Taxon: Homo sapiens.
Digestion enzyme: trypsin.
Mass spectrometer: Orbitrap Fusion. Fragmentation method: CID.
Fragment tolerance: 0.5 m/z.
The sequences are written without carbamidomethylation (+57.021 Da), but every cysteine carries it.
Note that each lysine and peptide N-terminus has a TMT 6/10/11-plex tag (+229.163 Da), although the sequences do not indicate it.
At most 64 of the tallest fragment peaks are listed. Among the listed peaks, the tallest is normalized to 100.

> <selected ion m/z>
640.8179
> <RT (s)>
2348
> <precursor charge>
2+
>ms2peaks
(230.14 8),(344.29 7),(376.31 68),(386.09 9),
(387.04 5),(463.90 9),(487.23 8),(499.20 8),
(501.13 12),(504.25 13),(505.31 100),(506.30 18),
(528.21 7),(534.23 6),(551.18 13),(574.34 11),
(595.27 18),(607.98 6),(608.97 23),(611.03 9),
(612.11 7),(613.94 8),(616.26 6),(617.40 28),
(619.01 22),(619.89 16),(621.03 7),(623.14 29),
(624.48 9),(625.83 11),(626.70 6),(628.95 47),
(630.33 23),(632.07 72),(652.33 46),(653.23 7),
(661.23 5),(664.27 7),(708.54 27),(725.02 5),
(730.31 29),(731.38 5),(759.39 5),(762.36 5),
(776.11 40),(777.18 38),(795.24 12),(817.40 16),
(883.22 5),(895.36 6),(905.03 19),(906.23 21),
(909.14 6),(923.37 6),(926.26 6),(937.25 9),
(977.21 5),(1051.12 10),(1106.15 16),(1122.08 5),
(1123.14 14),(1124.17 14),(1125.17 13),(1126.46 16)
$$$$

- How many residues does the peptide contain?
  Length: 8 residues.

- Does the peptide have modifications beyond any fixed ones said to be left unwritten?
  No, none to report.

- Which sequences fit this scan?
  NCLLSCER
How sure: secure, 99%
Lower-ranked matches: none in contention

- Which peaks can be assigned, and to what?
  * 344.29 = b1
* 463.90 = y3
* 487.23 = b2-17
* 504.25 = b2
* 534.23 = y4-17
* 551.18 = y4
* 617.40 = b3
* 632.07 = p-18^2+
* 664.27 = y5
* 730.31 = b4
* 731.38 = b4 iso1
* 759.39 = y6-18
* 817.40 = b5
* 937.25 = y7
* 977.21 = b6

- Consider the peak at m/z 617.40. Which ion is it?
  Peak at m/z 617.40, assigned b3: the first 3 residues (NCL), charge 1+.

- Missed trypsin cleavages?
  Missed cleavages: none.